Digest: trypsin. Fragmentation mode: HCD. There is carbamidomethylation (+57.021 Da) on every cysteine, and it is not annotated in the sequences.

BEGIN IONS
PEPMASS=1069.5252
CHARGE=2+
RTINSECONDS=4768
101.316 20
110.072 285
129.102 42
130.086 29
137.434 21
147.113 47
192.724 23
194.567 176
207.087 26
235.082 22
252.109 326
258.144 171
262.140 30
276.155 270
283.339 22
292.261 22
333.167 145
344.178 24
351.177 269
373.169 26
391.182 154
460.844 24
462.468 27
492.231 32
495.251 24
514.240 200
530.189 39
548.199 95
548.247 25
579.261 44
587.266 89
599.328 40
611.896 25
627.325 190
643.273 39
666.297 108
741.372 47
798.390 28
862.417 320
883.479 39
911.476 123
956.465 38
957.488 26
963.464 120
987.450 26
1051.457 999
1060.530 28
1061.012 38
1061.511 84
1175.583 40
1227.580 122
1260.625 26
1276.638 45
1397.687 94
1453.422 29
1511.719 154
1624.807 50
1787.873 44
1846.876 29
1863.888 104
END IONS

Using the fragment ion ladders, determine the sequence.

The precursor's neutral mass is 2137.036 Da, given m/z 1069.5252 and charge 2+.

y-ion ladder, read starting at the C-terminus, from H2O plus a proton (19.018):
y1 147.113: +128.095 = K
y2 276.155: +129.042 = E
y3 391.182: +115.027 = possibly D
y4 492.231: +101.049 = T
y5 579.261: +87.030 = S
y6 666.297: +87.036 = S
y8 862.417: +196.120 = a gap (could be P + V, in either order)
y9 963.464: +101.047 = T
y11 1227.580: +264.116 = a gap (could be T + Y, in either order)
y13 1397.687: +170.107 = a gap (could be A + V, or G + L/I, in either order)
y14 1511.719: +114.032 = N
y15 1624.807: +113.088 = L/I
y16 1787.873: +163.066 = Y
Final y -> MH+: 350.17 = an unread stretch

b ions read from the N-terminal end; the starting point is a proton (1.007):
b2 252.109: +251.102 = a gap (could be H + N, in either order)
b3 351.177: +99.068 = V
b4 514.240: +163.063 = Y
b5 627.325: +113.085 = L/I
b6 741.372: +114.047 = N
b7 798.390: +57.018 = G
b8 911.476: +113.086 = L/I
b10 1175.583: +264.107 = a gap (could be T + Y, in either order)
b11 1276.638: +101.055 = T

What the steps support is [gap 251.102]VYLNGL[gap 264.107]T[gap 196.120]SST[gap 115.027]EK; they leave the rest open. Mass does not tell L from I, so L stands for either.

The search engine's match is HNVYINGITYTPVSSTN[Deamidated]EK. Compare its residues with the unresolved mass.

- HN: calculated 251.102, observed 251.102
- TY: calculated 264.111, observed 264.107
- PV: calculated 196.121, observed 196.120
- N[Deamidated]: calculated 115.027, observed 115.027
Calculated mass 2137.033 Da; observed 2137.036 Da.

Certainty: confident, 99%
Interpreted peaks: [(147.113, "y1"), (276.155, "y2"), (391.182, "y3"), (492.231, "y4"), (579.261, "y5"), (666.297, "y6"), (862.417, "y8"), (963.464, "y9"), (1227.580, "y11"), (1397.687, "y13"), (1511.719, "y14"), (1624.807, "y15"), (1787.873, "y16"), (252.109, "b2"), (351.177, "b3"), (514.240, "b4"), (627.325, "b5"), (741.372, "b6"), (798.390, "b7"), (911.476, "b8"), (1175.583, "b10"), (1276.638, "b11"), (129.102, "y1-H2O"), (130.086, "y1-NH3"), (258.144, "y2-H2O"), (373.169, "y3-H2O"), (235.082, "b2-NH3"), (333.167, "b3-H2O"), (599.328, "a5"), (883.479, "a8"), (1060.530, "precursor-H2O^2"), (1061.012, "precursor-NH3^2"), (587.266, "internal PVSSTN[Deamidated]"), (110.072, "imm H"), (1061.511, "precursor-NH3^2 13C")]